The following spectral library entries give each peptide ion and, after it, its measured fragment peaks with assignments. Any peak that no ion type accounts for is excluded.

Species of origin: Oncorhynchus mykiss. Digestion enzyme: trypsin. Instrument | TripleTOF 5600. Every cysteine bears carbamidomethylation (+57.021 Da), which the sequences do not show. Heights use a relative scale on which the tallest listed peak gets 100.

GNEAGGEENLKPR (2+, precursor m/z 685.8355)
m/z 999.516, Int. 100 y9;
m/z 272.170, Int. 48 y2;
m/z 1070.546, Int. 30 y10;
m/z 756.434, Int. 22 y6;
m/z 627.380, Int. 17 y5;
m/z 284.086, Int. 17 b3-NH3;
m/z 942.504, Int. 14 y8;
m/z 500.257, Int. 8 y9²⁺;
m/z 1181.570, Int. 8 y11-H2O;
m/z 677.309, Int. 8 prec-NH3²⁺;
m/z 513.343, Int. 6 y4;
m/z 971.417, Int. 6 b10;
m/z 610.362, Int. 6 y5-NH3;
m/z 1053.544, Int. 6 y10-NH3
Est. probability: 99%

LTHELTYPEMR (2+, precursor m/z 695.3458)
m/z 1038.493, Int. 100 y8;
m/z 909.457, Int. 92 y7;
m/z 796.363, Int. 71 y6;
m/z 481.243, Int. 45 b4;
m/z 588.278, Int. 41 y9²⁺;
m/z 532.250, Int. 35 y4;
m/z 306.158, Int. 28 y2;
m/z 267.110, Int. 25 internal HE;
m/z 594.321, Int. 21 b5;
m/z 515.230, Int. 19 y4-NH3;
m/z 352.198, Int. 17 b3;
m/z 239.115, Int. 16 internal TH;
m/z 453.242, Int. 16 a4;
m/z 463.234, Int. 14 b4-H2O;
m/z 677.360, Int. 14 b6-H2O;
m/z 368.159, Int. 13 internal THE;
m/z 334.192, Int. 13 b3-H2O;
m/z 686.339, Int. 12 prec-H2O²⁺;
m/z 249.096, Int. 12 internal HE-H2O;
m/z 638.806, Int. 9 y10²⁺;
m/z 840.440, Int. 9 b7-H2O;
m/z 1020.494, Int. 8 y8-H2O;
m/z 678.295, Int. 6 y5-NH3;
m/z 227.105, Int. 6 internal PE;
m/z 779.339, Int. 4 y6-NH3
Est. probability: 99%

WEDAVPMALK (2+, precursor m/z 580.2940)
m/z 559.320, Int. 100 y5;
m/z 844.468, Int. 71 y8;
m/z 658.388, Int. 48 y6;
m/z 973.498, Int. 39 y9;
m/z 729.430, Int. 26 y7;
m/z 300.139, Int. 26 internal PMA;
m/z 316.129, Int. 17 b2;
m/z 331.239, Int. 17 y3
Est. probability: 99%

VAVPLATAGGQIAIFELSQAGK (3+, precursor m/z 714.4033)
m/z 879.458, Int. 100 y8;
m/z 603.346, Int. 44 y6;
m/z 831.431, Int. 43 y17²⁺;
m/z 992.542, Int. 39 y9;
m/z 732.383, Int. 33 y7;
m/z 1063.563, Int. 30 y10;
m/z 490.264, Int. 29 y5;
m/z 270.182, Int. 23 b3;
m/z 965.551, Int. 19 b11;
m/z 386.201, Int. 16 y4-NH3;
m/z 403.234, Int. 16 y4;
m/z 551.355, Int. 15 b6
Est. probability: 99%

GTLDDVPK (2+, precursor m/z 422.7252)
m/z 686.371, Int. 100 y6;
m/z 573.288, Int. 58 y5;
m/z 244.170, Int. 47 y2;
m/z 413.726, Int. 27 prec-H2O²⁺;
m/z 458.257, Int. 16 y4;
m/z 254.150, Int. 15 b3-H2O;
m/z 555.285, Int. 14 y5-H2O;
m/z 287.153, Int. 11 y5²⁺;
m/z 343.686, Int. 11 y6²⁺;
m/z 385.208, Int. 11 y7-H2O²⁺
Est. probability: 95%

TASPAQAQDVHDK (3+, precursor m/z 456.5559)
m/z 598.290, Int. 100 y11²⁺;
m/z 554.778, Int. 48 y10²⁺;
m/z 1011.496, Int. 42 y9;
m/z 812.376, Int. 38 y7;
m/z 613.292, Int. 21 y5;
m/z 450.547, Int. 20 prec-H2O³⁺;
m/z 256.132, Int. 17 internal ASP;
m/z 262.135, Int. 15 y2;
m/z 741.357, Int. 15 y6;
m/z 428.220, Int. 12 b5;
m/z 260.119, Int. 7 b3;
m/z 922.432, Int. 5 y8-H2O
Est. probability: 99%